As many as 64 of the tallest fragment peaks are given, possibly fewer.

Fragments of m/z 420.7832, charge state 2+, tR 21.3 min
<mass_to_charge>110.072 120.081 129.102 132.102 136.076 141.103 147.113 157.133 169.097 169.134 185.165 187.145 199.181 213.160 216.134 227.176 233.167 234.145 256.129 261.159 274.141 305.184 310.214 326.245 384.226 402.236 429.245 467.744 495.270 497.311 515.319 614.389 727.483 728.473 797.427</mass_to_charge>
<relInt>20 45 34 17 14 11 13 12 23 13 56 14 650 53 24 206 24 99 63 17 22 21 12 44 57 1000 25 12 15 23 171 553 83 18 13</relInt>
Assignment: LIVIPASK
P(correct): 99%
Could also be: none
Chemical formula: C40H73N9O10; Monoisotopic mass: 839.5480 Da; Bond coverage: 6 of 7; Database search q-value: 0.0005; Neutral mass: 839.552 Da
Marked peaks:
129.10  y1-H2O
141.10  internal PA-CO
147.11  y1
169.10  internal PA
185.17  internal IV-CO
199.18  a2
213.16  internal IV
216.13  y2-H2O
227.18  b2
234.15  y2
256.13  internal PAS
305.18  y3
310.21  internal VIP
326.25  b3
384.23  y4-H2O
402.24  y4
497.31  y5-H2O
515.32  y5
614.39  y6

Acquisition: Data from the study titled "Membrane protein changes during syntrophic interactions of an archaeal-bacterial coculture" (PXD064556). Species listed for the study: Nitratidesulfovibrio vulgaris str. Hildenborough and Methanococcus maripaludis S2. Recorded for this sample: treatment: monoculture; material: whole cells; medium: CCMA medium, anaerobic, 37 °C; time: stationary phase. Digestion was done with trypsin. Instrument: Orbitrap Exploris 480, HCD.